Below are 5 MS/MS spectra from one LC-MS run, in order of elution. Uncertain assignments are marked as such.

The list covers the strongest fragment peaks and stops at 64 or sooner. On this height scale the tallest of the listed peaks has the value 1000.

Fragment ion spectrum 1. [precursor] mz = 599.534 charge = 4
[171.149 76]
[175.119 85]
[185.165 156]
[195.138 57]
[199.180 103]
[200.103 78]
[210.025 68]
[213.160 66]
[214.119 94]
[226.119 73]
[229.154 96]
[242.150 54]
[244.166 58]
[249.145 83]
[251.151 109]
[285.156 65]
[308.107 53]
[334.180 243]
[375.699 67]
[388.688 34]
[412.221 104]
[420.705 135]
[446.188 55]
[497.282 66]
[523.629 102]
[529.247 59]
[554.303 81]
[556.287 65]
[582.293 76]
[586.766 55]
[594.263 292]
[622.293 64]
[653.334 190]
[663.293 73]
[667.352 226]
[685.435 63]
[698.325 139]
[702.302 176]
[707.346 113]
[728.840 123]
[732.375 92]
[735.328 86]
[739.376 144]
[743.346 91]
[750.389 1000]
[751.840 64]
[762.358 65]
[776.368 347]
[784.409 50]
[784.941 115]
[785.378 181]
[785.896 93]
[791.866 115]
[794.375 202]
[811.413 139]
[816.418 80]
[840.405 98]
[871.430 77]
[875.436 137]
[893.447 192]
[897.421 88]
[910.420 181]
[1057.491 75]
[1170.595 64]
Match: LHNNN[Deamidated]ISVVGSSDFC[Carbamidomethyl]PPGHNTK, tentative, 40% or LHNN[Deamidated]NISVVGSSDFC[Carbamidomethyl]PPGHNTK, speculative, 30% or LHN[Deamidated]NNISVVGSSDFC[Carbamidomethyl]PPGHNTK, speculative, 25%
Assignments, taking the likeliest candidate: b2 (251.15), int. FC[Carbamidomethyl] (308.11), y7 2+ (375.70), b7-H2O 2+ (388.69), y9 2+ (529.25), y5 (556.29), y10 2+ (586.77), b5 (594.26), y6 (653.33), y13 2+ (702.30), b6 (707.35), y7-H2O (732.38), b14 2+ (743.35), y7 (750.39), y14 2+ (751.84), b7-H2O (776.37), b7 (794.38), b8-H2O (875.44), b8 (893.45), y8 (910.42), y9 (1057.49)

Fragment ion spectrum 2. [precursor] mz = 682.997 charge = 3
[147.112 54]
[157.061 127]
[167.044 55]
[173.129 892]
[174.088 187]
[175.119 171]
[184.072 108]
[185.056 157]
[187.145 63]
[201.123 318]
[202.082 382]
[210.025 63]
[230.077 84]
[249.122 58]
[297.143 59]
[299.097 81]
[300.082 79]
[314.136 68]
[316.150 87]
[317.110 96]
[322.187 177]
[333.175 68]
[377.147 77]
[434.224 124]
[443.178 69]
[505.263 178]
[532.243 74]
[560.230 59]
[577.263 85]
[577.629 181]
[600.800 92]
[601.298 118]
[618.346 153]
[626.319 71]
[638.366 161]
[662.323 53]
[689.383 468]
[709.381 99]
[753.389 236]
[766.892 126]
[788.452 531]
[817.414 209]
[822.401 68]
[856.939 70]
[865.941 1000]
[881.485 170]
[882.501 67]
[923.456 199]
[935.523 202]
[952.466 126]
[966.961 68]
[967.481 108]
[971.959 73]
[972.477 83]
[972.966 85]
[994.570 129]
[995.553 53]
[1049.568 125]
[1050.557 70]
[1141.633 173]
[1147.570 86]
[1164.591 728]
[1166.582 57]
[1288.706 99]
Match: NSDPTDEFFLKDFSTKR, firm, 99%
Assignments: a2 (174.09), y1 (175.12), b2-H2O (184.07), b2-NH3 (185.06), b2 (202.08), b3-H2O (299.10), b3-NH3 (300.08), int. DPT (314.14), b3 (317.11), int. PTDE (443.18), y14 3+ (577.63), y5 (638.37), y11 2+ (709.38), y6 (753.39), y12 2+ (766.89), y13 2+ (817.41), y14-H2O 2+ (856.94), y14 2+ (865.94), y7 (881.49), y15 2+ (923.46), y8 (994.57), y9 (1141.63), y10 (1288.71)

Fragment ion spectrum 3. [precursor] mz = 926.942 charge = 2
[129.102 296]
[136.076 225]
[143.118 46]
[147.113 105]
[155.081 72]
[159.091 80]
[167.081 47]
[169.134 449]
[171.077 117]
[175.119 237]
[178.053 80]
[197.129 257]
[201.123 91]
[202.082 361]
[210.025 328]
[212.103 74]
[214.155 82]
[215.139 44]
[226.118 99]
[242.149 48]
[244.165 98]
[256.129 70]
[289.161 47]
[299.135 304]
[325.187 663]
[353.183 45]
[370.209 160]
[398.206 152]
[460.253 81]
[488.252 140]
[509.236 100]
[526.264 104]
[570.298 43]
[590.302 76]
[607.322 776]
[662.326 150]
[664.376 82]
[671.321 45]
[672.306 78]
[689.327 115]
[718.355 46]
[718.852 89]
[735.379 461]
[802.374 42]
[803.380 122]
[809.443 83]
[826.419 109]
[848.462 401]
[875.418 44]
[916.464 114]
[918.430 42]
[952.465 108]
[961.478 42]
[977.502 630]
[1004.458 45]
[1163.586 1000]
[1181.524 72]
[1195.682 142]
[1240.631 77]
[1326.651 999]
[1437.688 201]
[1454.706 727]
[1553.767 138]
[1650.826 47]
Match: SNPVQYWEIQPSTFR as its M+1 isotope, good, 90%
Assignments: Imm-Y (136.08), Imm-W (159.09), int. PV-CO (169.13), y1 (175.12), int. PV (197.13), b2 (202.08), int. NP (212.10), int. IQ-CO (214.16), int. QP (226.12), int. IQ (242.15), b3 (299.14), int. PVQ (325.19), a4 (370.21), b4 (398.21), int. PVQY (488.25), b5-NH3 (509.24), b5 (526.26), y5 (607.32), b6-H2O (671.32), b6-NH3 (672.31), b6 (689.33), y6-NH3 (718.36), y11-H2O 2+ (718.85), y6 (735.38), y7 (848.46), y8 (977.50), b8 (1004.46), y9 (1163.59), y10 (1326.65), y11-NH3 (1437.69), y11 (1454.71), y12 (1553.77), y13 (1650.83)

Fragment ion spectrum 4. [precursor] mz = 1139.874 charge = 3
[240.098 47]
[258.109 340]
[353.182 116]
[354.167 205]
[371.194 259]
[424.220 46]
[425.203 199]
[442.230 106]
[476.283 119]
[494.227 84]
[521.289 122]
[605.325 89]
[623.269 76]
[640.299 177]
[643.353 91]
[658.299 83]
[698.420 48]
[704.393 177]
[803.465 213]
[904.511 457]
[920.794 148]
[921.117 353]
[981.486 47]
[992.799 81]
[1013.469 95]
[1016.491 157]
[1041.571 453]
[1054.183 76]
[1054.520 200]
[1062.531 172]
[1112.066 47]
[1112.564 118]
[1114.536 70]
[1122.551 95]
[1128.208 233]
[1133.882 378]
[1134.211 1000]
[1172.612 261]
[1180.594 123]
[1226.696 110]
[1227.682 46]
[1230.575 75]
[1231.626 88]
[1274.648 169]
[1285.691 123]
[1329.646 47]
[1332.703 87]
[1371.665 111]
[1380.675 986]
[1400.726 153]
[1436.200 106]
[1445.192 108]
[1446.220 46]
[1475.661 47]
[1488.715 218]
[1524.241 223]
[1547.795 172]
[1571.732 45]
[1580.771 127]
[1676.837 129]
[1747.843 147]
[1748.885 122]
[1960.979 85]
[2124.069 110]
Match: QEIASEPDSTHVYNVAEFDLMHTVVESLTR, good, 90%
Assignments: b2-H2O (240.10), b2 (258.11), b3-H2O (353.18), b3-NH3 (354.17), b3 (371.19), b4-H2O (424.22), b4-NH3 (425.20), b4 (442.23), y4 (476.28), y9 2+ (521.29), y5 (605.33), b6-H2O (640.30), y11 2+ (643.35), b6 (658.30), y6 (704.39), y7 (803.47), y8 (904.51), y27 3+ (1016.49), y9 (1041.57), y28 3+ (1054.18), y28 3+ M+1 (1054.52), y18 2+ (1062.53), y19 2+ (1112.07), y19 2+ M+1 (1112.56), parent-H2O 3+ (1133.88), parent-NH3 3+ (1134.21), y10 (1172.61), y20 2+ (1180.59), y22 2+ (1274.65), y11 (1285.69), y24-H2O 2+ (1371.67), y24 2+ (1380.68), y12 (1400.73), y25-H2O 2+ (1436.20), y25 2+ (1445.19), y26 2+ (1488.72), y27 2+ (1524.24), y13 (1547.80), b28 2+ (1571.73), y28 2+ (1580.77), y14 (1676.84), y17 (1960.98), y18 (2124.07)

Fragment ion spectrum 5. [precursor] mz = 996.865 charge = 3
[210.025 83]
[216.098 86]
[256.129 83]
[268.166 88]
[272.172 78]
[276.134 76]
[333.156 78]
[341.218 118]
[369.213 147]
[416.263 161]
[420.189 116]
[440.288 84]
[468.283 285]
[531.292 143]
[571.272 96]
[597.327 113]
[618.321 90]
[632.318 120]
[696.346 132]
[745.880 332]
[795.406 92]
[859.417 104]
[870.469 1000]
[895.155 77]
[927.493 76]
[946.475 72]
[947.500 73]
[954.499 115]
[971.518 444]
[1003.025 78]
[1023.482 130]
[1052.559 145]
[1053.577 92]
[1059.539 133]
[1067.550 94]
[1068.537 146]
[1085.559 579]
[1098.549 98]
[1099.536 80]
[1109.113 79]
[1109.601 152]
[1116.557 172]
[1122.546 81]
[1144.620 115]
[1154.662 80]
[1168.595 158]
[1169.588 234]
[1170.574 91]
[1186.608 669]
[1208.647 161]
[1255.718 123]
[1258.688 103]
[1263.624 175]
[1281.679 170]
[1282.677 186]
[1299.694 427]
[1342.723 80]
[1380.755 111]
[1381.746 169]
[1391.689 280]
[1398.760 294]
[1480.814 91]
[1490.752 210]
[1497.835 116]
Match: TGPLVEDFLSGFQVVVLTNTPLEDQLR as its M+1 isotope, good, 90%
Assignments: int. TN (216.10), b3 (256.13), int. GPL (268.17), int. FQ (276.13), int. GFQ (333.16), a4 (341.22), b4 (369.21), y3 (416.26), int. SGFQ (420.19), a5 (440.29), b5 (468.28), y4 (531.29), b6 (597.33), b8 (859.42), y7 (870.47), b9-H2O (954.50), y8 (971.52), b10 (1059.54), y9-H2O (1067.55), y9-NH3 (1068.54), y9 (1085.56), b11-H2O (1098.55), b11 (1116.56), y10-H2O (1168.60), y10-NH3 (1169.59), y10 (1186.61), b12 (1263.62), y11-H2O (1281.68), y11-NH3 (1282.68), y11 (1299.69), y12-H2O (1380.76), y12-NH3 (1381.75), b13 (1391.69), y12 (1398.76), y13-NH3 (1480.81), b14 (1490.75), y13 (1497.84)

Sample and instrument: The sample analysed here came from Homo sapiens. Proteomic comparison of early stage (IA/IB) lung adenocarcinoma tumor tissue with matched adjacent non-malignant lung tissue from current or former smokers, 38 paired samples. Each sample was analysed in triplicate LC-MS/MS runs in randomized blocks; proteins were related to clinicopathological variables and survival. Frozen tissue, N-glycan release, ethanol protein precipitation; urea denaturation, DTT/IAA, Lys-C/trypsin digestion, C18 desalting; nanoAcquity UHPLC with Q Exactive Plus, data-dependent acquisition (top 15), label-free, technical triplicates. Experimental condition: material: lung tissue; clinical group: lung adenocarcinoma tumor; method: nanoLC-MS/MS, Q Exactive Plus, data-dependent, label-free. For these spectra the fragmentation method was HCD.